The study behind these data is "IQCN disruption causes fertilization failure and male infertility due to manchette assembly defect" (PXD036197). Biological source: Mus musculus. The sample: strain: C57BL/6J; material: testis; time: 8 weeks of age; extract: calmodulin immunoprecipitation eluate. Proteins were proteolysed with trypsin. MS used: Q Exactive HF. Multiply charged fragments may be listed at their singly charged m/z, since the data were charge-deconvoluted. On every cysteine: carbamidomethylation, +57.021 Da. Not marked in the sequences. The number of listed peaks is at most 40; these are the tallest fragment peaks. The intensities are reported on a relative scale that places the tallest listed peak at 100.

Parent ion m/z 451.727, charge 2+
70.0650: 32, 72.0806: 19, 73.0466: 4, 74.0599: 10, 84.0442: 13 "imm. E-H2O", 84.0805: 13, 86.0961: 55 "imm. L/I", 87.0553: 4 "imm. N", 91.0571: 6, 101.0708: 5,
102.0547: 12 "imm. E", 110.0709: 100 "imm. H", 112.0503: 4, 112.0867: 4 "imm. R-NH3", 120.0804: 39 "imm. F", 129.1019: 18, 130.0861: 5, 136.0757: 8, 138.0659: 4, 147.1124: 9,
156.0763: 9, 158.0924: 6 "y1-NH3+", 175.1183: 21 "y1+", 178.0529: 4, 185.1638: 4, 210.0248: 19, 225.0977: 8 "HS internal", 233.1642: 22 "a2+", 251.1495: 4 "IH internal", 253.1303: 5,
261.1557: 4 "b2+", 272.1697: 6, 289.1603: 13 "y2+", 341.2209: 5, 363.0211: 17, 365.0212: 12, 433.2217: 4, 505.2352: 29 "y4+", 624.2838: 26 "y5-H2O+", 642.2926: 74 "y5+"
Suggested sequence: FIHSENR (85%)
Mods: none
Molecular formula: C39H59N13O12
Explained intensity: 66%
Backbone bonds with an ion: 4 of 6
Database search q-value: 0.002
Termini: one end was not made by the enzyme